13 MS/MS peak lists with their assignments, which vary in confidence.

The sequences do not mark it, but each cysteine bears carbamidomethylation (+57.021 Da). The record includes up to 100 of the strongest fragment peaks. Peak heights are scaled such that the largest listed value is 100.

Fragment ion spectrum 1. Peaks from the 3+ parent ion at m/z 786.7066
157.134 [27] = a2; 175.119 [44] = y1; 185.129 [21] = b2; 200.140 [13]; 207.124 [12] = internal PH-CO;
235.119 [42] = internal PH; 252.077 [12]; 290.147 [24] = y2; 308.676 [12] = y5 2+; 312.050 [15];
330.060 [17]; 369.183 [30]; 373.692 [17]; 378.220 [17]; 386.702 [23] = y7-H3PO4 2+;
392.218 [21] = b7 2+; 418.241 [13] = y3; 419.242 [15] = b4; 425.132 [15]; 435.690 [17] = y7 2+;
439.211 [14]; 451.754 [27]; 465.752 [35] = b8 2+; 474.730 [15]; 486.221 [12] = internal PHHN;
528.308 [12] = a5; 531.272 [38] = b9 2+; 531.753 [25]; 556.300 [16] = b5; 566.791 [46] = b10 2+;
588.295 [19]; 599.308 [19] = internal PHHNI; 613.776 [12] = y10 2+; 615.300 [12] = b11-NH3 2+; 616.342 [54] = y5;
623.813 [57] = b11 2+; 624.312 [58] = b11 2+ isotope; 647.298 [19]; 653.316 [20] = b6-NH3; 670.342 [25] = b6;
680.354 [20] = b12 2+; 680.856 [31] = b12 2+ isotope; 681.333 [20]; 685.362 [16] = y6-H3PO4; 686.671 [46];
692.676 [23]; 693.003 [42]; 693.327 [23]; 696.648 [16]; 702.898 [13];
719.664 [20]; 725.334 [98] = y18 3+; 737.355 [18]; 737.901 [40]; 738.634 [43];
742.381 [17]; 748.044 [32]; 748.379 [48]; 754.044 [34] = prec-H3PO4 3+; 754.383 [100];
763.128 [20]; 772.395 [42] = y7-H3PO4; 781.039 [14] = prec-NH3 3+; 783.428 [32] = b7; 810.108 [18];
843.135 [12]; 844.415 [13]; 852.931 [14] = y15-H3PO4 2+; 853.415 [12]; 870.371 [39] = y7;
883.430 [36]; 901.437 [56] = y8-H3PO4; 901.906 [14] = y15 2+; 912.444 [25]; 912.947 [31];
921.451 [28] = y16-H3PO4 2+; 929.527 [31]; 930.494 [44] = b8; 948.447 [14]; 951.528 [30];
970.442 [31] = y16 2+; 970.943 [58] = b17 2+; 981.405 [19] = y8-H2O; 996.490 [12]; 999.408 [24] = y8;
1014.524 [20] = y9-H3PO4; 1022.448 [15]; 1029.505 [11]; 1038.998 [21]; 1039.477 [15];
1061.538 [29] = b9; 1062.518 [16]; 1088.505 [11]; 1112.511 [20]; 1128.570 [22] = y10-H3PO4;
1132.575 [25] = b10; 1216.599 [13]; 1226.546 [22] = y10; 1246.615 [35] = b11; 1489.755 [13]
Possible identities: {"LAPHHNIFMANLESS(ph)PTKDR": "98%"}
Error: -0.3 ppm | Residues the ladder does not order: L1-A2, P3-H4, S14-S15, P16-T17

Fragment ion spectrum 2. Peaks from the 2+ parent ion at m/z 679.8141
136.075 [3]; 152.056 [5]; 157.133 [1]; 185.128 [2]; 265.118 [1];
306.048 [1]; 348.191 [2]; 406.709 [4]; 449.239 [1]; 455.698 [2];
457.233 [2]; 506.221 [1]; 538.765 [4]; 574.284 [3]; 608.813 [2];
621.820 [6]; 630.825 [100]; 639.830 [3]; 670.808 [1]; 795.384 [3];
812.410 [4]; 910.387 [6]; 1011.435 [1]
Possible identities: no confident match

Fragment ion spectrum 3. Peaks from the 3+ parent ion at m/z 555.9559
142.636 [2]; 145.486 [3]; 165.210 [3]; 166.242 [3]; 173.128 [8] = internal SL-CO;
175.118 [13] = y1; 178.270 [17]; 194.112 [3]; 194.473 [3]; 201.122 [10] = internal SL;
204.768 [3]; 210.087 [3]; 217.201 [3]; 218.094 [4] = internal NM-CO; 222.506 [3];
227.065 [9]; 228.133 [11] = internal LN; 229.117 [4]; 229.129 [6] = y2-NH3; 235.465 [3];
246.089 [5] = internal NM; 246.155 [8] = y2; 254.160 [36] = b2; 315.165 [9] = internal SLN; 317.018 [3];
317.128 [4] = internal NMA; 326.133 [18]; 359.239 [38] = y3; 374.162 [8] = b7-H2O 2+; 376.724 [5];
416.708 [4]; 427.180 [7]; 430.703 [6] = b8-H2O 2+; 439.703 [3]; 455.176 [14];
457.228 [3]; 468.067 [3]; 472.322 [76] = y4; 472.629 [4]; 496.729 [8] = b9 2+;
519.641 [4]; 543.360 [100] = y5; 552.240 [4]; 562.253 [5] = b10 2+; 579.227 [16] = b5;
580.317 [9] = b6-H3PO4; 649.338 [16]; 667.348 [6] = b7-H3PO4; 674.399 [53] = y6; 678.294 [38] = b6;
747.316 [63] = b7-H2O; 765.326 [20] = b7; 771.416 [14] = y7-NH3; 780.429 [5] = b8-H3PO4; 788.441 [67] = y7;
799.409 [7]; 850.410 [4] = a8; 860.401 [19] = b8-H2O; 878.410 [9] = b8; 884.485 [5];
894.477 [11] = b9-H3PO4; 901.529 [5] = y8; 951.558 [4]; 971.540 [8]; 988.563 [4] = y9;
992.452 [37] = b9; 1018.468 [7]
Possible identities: {"RPS(ph)SAVSLNMALLAR": "60%", "RPSS(ph)AVSLNMALLAR": "35%"}

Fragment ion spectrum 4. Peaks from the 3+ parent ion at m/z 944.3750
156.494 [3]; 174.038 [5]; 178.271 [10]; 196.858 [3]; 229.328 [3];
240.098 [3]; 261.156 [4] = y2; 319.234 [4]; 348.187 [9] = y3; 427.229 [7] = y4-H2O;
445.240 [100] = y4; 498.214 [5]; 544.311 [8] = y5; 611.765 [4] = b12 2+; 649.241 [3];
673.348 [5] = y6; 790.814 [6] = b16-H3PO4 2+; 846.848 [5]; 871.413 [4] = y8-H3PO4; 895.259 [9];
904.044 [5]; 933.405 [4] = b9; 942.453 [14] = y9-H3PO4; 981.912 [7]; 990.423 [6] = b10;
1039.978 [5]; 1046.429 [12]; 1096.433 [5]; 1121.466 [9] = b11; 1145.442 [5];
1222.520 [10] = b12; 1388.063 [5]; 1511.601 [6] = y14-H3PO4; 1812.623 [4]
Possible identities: {"VSSFNHSSSGMTSS(ph)DSLAS(ph)EEVPSNK": "40%", "VSSFNHSSSGMTSSDS(ph)LAS(ph)EEVPSNK": "25%", "VSSFNHSSSGMTS(ph)SDSLAS(ph)EEVPSNK": "20%"}

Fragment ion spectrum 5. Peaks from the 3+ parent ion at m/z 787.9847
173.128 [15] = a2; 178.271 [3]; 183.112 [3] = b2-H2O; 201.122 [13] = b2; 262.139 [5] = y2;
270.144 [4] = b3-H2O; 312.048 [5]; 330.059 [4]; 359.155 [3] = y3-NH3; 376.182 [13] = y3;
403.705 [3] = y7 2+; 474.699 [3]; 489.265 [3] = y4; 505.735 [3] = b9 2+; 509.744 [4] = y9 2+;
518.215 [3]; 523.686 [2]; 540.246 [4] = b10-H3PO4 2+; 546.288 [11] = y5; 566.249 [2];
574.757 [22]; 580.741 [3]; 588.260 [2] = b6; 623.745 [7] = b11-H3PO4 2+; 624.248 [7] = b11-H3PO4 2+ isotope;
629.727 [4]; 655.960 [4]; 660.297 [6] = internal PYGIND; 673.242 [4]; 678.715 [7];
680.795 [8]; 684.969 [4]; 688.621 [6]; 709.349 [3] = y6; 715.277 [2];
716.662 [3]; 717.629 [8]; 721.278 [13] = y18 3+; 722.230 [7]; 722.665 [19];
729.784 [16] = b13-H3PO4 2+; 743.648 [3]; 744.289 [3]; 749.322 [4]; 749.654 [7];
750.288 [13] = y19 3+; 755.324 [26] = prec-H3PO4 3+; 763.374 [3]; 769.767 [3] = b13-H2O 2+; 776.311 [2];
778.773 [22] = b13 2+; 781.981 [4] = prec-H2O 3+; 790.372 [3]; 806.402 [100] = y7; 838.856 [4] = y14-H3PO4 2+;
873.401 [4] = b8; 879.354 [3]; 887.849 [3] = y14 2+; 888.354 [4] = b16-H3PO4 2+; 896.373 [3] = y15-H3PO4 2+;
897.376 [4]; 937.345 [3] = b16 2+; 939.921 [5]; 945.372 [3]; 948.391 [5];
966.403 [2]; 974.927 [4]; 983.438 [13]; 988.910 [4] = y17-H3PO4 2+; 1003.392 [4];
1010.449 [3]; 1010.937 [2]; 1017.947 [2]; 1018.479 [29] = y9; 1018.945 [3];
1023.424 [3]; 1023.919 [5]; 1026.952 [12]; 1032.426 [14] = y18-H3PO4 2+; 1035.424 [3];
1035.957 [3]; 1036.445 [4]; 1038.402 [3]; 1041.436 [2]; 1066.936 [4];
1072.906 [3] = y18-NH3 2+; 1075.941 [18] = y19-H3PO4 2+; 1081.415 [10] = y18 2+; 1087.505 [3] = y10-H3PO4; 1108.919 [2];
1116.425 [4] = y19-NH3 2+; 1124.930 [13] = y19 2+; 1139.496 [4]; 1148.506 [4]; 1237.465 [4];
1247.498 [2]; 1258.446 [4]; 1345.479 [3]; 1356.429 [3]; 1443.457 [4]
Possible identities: {"ISSGQDERHS(ph)S(ph)PDPYGINDK": "99%"}
Error: +0.5 ppm | Residues the ladder does not order: S3-D6, E7-R8, P12-D13, D19-K20

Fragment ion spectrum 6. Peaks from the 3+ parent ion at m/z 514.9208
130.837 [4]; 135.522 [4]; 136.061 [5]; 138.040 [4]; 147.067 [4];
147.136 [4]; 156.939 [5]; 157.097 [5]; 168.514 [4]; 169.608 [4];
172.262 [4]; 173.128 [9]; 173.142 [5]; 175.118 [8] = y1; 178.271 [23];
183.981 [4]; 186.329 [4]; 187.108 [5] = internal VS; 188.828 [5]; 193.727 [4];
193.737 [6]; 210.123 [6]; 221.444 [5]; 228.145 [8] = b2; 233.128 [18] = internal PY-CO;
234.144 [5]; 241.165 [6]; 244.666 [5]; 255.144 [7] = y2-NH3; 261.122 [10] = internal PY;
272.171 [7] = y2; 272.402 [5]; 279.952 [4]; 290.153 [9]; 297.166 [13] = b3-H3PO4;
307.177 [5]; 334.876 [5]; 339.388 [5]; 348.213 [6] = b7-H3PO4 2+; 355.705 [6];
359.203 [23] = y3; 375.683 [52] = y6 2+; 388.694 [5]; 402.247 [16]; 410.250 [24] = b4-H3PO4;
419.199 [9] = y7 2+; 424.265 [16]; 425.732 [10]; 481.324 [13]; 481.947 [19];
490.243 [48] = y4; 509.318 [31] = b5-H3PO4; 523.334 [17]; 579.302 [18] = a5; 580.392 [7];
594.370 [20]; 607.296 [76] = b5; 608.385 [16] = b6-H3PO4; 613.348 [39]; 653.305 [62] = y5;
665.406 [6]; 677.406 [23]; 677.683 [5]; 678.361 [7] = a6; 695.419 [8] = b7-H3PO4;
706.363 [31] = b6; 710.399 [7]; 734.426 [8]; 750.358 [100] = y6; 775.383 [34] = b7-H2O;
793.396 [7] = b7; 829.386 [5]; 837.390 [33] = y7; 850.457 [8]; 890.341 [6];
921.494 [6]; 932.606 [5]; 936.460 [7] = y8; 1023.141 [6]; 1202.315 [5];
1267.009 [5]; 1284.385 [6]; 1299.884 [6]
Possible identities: {"RAS(ph)LVVSPYMSPR": "99%"}
Error: -1.3 ppm | Residues the ladder does not order: R1-A2, S3-V5

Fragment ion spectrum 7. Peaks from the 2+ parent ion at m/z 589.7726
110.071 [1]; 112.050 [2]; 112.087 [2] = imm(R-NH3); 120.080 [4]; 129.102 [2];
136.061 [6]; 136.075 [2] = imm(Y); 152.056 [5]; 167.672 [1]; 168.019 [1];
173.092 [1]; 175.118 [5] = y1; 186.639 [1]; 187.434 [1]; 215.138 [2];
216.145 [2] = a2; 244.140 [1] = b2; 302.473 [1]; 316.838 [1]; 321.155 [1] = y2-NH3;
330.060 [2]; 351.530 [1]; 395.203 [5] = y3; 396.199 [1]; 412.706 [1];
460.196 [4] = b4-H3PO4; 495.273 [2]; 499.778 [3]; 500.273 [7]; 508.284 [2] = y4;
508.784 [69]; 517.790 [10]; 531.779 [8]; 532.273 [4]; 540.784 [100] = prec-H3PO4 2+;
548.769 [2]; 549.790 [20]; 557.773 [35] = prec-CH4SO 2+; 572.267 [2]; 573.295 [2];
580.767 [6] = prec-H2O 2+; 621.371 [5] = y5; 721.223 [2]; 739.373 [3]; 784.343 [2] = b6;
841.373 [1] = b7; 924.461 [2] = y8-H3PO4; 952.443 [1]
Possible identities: {"RSM(ox)S(ph)LLGYR": "95%", "RS(ph)M(ox)SLLGYR": "5%"}
Error: -0.7 ppm | Residues the ladder does not order: R1-S2, M3-S4

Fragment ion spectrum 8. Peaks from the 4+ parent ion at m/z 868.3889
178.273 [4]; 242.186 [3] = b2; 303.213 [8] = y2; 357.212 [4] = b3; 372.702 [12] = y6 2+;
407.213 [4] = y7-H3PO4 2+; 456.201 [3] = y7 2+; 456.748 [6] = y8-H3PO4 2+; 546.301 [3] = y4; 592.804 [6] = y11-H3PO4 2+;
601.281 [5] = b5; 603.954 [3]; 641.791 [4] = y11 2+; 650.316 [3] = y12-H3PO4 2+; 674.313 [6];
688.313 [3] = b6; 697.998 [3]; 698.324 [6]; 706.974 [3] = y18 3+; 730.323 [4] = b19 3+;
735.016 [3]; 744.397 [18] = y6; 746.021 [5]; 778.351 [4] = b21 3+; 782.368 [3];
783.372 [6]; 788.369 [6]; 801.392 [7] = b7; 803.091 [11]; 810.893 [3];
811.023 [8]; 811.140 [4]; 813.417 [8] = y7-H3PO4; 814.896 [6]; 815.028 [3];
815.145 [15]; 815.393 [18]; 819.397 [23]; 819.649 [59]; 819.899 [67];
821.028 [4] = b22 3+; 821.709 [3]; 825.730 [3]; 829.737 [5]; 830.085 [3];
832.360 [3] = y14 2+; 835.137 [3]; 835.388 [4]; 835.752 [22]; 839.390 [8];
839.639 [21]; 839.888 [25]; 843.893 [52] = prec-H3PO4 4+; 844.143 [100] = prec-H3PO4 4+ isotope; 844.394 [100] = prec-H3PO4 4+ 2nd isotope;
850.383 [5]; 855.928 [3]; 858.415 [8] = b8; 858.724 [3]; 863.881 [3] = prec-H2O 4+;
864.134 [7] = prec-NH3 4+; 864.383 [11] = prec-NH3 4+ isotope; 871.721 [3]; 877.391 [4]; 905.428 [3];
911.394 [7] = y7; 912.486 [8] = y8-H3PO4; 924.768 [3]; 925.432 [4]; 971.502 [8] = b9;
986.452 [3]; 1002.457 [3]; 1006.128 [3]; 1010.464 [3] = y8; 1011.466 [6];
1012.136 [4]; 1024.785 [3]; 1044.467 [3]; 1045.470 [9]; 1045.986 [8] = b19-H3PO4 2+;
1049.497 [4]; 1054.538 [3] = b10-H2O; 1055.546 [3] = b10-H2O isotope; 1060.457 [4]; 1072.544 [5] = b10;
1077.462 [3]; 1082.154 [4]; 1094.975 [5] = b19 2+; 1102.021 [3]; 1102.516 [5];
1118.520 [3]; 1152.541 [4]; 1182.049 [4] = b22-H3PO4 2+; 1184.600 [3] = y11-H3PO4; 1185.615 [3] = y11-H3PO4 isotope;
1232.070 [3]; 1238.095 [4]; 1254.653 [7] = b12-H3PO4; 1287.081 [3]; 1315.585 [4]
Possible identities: {"KLDEDSIGLTLS(ph)PDKDHEDGSQVS(ph)PTQDRK": "98%"}
Error: -0.6 ppm | Residues the ladder does not order: K1-L2, E4-D5, L11-S12, P13-D16, H17-D19, G20-S21, P25-T26, Q27-D28, R29-K30

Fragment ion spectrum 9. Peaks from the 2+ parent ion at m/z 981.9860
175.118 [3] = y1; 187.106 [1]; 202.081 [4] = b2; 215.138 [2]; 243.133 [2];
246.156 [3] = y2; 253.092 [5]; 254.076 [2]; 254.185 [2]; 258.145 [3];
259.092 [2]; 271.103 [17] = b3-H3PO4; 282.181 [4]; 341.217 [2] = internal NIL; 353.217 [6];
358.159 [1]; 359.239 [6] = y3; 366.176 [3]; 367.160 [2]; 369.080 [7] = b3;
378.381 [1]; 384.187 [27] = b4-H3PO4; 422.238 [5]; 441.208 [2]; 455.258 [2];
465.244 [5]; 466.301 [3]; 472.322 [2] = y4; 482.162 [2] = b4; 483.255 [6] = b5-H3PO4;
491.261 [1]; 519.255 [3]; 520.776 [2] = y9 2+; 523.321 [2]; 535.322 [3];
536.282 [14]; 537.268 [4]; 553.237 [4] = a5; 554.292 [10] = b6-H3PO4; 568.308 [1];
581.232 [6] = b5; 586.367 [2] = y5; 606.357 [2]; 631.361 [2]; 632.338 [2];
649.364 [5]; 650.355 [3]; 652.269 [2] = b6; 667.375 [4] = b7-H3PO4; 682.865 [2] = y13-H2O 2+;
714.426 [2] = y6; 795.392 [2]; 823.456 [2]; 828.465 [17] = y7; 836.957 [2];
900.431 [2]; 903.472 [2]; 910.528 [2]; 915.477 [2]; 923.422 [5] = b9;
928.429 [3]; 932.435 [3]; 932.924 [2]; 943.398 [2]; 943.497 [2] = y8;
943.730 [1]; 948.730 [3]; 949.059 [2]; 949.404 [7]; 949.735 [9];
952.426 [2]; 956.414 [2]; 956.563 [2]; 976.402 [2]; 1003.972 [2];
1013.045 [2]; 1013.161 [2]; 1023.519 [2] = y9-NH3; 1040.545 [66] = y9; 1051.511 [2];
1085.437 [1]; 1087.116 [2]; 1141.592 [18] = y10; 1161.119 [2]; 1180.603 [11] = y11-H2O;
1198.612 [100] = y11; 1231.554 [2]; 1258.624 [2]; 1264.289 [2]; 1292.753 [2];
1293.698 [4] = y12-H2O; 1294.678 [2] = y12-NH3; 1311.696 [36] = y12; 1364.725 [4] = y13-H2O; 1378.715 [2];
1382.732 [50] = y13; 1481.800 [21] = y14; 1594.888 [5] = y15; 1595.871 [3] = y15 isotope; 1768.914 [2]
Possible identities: {"NSS(ph)IVALGTPDNQNILAR": "85%", "NS(ph)SIVALGTPDNQNILAR": "10%"}
Error: +0.1 ppm | Residues the ladder does not order: N1-S2

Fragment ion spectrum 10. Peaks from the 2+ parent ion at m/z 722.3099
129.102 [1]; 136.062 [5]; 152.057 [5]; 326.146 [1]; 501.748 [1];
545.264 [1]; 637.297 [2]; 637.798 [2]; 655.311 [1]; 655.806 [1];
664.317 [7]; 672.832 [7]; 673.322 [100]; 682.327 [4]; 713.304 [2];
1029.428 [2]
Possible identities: unknown

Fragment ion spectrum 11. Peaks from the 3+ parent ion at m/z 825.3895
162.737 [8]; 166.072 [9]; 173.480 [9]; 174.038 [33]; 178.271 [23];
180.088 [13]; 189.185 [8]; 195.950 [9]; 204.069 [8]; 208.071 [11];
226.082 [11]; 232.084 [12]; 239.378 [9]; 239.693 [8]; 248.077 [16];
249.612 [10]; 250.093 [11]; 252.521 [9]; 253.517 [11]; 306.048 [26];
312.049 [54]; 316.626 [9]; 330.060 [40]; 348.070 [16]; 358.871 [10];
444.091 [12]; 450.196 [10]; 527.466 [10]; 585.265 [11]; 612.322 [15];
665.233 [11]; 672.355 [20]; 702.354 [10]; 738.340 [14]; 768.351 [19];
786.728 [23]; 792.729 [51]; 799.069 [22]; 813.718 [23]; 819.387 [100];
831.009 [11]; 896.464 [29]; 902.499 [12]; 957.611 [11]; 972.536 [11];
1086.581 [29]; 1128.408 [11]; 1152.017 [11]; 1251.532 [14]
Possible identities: no peptide assigned

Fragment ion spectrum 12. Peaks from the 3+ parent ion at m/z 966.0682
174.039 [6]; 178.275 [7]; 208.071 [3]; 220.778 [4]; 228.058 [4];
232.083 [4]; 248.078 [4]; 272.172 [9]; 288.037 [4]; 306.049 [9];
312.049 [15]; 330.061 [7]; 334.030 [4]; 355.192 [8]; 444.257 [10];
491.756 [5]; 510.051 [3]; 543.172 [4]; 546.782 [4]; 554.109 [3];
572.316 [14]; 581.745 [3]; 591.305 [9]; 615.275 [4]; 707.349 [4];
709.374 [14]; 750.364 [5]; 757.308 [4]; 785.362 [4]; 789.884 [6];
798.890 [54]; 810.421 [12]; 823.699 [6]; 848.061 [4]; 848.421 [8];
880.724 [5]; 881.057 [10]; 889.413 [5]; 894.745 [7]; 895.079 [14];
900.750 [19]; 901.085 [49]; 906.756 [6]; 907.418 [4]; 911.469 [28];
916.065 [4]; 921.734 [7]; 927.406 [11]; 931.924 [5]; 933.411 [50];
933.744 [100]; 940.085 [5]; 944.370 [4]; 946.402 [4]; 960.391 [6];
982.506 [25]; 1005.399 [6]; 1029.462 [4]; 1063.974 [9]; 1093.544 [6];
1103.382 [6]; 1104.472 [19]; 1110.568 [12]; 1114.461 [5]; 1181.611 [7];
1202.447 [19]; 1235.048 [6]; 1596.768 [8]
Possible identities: unidentified

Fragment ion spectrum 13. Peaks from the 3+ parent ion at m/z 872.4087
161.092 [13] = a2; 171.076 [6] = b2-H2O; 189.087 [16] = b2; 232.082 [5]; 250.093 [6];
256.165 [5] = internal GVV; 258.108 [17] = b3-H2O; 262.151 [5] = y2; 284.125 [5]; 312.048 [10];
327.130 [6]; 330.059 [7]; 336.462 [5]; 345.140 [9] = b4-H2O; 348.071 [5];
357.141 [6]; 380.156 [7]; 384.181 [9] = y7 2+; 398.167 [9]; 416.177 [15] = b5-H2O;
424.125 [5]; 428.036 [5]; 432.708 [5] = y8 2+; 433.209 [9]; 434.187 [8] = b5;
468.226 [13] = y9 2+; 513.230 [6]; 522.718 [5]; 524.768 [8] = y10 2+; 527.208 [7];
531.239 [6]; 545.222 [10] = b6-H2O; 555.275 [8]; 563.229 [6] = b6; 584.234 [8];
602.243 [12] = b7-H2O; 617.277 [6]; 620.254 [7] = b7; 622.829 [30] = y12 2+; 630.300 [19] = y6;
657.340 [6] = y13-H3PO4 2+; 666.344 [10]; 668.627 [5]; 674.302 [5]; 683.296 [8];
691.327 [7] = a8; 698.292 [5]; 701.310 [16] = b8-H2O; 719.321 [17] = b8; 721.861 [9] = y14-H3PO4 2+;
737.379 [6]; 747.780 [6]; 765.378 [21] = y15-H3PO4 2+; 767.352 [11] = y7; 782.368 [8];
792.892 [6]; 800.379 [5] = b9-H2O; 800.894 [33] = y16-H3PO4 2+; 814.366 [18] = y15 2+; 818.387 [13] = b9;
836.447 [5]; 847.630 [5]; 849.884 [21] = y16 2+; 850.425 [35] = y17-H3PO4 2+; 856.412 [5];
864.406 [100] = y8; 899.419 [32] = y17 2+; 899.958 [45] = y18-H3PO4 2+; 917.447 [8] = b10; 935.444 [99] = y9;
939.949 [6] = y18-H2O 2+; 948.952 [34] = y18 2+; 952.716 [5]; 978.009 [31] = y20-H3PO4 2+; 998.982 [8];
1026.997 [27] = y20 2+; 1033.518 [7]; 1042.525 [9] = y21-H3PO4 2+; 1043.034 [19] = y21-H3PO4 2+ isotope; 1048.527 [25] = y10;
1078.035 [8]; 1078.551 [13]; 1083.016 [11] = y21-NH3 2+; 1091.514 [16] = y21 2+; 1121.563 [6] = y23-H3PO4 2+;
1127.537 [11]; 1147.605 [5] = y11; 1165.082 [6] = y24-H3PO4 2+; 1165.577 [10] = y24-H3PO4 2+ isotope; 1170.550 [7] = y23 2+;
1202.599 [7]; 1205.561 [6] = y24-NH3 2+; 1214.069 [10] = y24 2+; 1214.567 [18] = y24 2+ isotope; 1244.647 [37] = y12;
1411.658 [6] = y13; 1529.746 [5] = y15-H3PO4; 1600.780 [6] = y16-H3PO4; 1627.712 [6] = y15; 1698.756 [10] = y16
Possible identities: {"TSSSAEGVVVASES(ph)PVIAPHGSSHSR": "95%"}
Error: +0.7 ppm | Residues the ladder does not order: T1-S2, S4-A5, S12-E13, G21-H24, S25-R26

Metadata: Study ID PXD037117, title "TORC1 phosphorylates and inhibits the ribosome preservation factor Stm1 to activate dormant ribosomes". Species listed for the study: Saccharomyces cerevisiae and Homo sapiens. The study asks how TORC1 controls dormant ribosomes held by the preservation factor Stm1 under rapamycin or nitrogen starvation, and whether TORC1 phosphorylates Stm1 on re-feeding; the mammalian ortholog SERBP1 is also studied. Measured on Orbitrap Fusion Lumos.